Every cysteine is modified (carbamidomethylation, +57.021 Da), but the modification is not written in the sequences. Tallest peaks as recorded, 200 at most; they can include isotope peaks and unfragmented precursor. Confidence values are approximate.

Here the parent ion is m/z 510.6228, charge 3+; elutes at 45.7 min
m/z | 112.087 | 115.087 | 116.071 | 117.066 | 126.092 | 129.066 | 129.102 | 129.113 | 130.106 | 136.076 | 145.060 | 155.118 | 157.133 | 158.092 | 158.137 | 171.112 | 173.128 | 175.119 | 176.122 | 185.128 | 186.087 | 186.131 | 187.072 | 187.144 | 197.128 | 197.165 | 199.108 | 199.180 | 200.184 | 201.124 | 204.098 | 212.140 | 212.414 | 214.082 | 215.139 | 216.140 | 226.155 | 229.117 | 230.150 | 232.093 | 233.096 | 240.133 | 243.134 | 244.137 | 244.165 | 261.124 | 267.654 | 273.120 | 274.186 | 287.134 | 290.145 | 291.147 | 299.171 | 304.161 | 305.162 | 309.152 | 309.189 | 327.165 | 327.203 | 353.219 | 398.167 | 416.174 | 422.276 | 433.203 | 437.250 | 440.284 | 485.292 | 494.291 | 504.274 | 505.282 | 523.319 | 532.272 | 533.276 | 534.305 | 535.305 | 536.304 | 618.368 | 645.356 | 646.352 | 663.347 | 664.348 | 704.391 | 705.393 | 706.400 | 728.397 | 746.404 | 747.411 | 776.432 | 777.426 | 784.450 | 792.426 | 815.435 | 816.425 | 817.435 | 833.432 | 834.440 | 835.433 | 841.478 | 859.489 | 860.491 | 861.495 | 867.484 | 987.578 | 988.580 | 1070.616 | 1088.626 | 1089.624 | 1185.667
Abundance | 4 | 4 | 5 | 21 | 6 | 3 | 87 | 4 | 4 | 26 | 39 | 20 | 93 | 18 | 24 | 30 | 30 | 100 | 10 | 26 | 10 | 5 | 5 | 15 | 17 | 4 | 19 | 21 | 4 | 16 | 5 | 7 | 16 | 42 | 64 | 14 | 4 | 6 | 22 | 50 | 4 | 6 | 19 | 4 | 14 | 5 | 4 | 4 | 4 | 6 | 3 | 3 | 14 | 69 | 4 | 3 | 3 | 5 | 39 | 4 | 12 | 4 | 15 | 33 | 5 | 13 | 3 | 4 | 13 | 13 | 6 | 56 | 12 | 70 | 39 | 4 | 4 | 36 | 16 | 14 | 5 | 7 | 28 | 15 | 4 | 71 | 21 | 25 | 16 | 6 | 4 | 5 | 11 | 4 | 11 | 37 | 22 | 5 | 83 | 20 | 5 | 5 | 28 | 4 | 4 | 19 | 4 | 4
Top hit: SGSLPTKLTIVEER
Confidence in the match: 99%
Not ruled out: none found
Molecular formula: C66H116N18O23
Monoisotopic mass: 1528.8461 Da
Precursor mass error: +0.3 ppm
Bond coverage: 11 of 13
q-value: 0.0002
Residues whose order the peaks leave open: S1-G2, L4-P5
Fragment annotation: imm. R-NH3 112.087, a2 117.066, imm. R 129.113, b2 145.060, y1-NH3 158.092, PT-CO internal 171.112, SL-CO internal 173.128, y1 175.119, y1 13C 176.122, LT-CO internal 187.144, LT-H2O internal 197.128, PT internal 199.108, SL internal 201.124, a3 204.098, TK-H2O internal 212.140, b3-H2O 214.082, LT internal 215.139, LT internal 13C 216.140, VE internal 229.117, TK internal 230.150, b3 232.093, b3 13C 233.096, y2-NH3 287.134, y2 304.161, y2 13C 305.162, PTK-H2O internal 309.189, b4-H2O 327.165, PTK internal 327.203, y3-NH3 416.174, y3 433.203, LPTK internal 440.284, y8-H2O^2 485.292, y8^2 494.291, y4 532.272, y4 13C 533.276, y5 645.356, y6-H2O 728.397, y6 746.404, y6 13C 747.411, b8 784.450, y7-H2O 841.478, y7 859.489, y7 13C 860.491, y7 13C2 861.495, b9-H2O 867.484, y8 987.578, y8 13C 988.580, y9-H2O 1070.616, y9 1088.626, y9 13C 1089.624
Probable second peptide in the scan: EIIEPYVR [z=2] - b2 243.134, y2 274.186, y3 437.250, y4 534.305, y5 663.347, y6 776.432

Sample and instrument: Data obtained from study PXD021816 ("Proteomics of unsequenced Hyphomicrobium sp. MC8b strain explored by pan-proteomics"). Sampled organism(s): Hyphomicrobium sp. MC8b. Sample conditions: strain: MC8b; material: cells; medium: mineral minimal medium; time: exponential phase; genome: PRJEB40967. Proteins were subjected to digestion with trypsin. Acquisition instrument: Q Exactive HF.